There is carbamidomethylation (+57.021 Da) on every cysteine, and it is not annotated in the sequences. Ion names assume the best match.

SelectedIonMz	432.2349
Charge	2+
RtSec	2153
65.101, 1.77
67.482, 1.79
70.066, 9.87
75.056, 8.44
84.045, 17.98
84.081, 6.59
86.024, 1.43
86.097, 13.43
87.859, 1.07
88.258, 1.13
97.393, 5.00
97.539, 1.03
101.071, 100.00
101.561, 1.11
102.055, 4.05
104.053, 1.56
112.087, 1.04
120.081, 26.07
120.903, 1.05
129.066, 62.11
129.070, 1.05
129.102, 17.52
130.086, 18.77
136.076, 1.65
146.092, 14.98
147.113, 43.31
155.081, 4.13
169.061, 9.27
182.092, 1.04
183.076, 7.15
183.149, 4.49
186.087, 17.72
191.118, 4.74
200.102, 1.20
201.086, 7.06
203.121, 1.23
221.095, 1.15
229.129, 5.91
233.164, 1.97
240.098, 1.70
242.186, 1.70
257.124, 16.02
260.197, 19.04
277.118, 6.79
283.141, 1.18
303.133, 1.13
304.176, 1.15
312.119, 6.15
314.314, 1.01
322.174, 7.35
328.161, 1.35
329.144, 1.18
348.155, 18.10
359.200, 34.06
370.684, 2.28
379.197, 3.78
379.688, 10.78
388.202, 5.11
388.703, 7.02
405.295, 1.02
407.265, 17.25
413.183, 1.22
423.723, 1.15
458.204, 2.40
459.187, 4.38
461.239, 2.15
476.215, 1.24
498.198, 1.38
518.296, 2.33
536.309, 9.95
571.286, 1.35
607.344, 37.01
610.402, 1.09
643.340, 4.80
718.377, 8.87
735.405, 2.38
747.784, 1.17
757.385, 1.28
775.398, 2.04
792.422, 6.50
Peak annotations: 84.05: imm(E-H2O), 84.08: imm(K-NH3), 86.10: imm(L/I), 101.07: a2+, 102.06: imm(E), 120.08: imm(F), 129.07: b2+, 129.10: y1-H2O+, 130.09: y1-NH3+, 147.11: y1+, 183.08: internal-AE-H2O, 186.09: internal-GQ, 200.10: internal-QA, 201.09: internal-AE, 229.13: a3+, 240.10: b3-NH3+, 242.19: y2-H2O+, 257.12: b3+, 260.20: y2+, 277.12: internal-EF, 304.18: y5++, 328.16: b4+, 329.14: internal-QAE, 348.16: internal-AEF, 359.20: y6-H2O++, 388.20: y7-NH3++, 407.27: y3+, 423.72: prec-NH3++, 461.24: internal-AEFL, 476.22: internal-QAEF, 518.30: y4-H2O+, 536.31: y4+, 607.34: y5+, 718.38: y6-NH3+, 735.41: y6+, 775.40: y7-NH3+, 792.42: y7+
What it could be:
  AGQAEFLK	99%
Mods: none
Chemical formula: C39H62N10O12
Calculated monoisotopic mass: 862.4549 Da
Precursor mass error: +0.4 ppm
Intensity explained: 79%
Bond coverage: 7 of 7
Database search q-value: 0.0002
Source protein: Fructose-bisphosphate aldolase (PLOB_00017641, A0ABN8NH48)
Position in protein: 320-327
Species: Porites lobata
Order not fixed by the main ion series: none

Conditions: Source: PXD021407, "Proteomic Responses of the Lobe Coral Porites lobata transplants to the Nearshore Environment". Origin (species): Porites lobata. Sample details: material: coral fragment; extract: host S9 post-mitochondrial protein fraction, tryptic digest. Enzyme: trypsin. MS2 spectra: HCD, acquired on Q Exactive.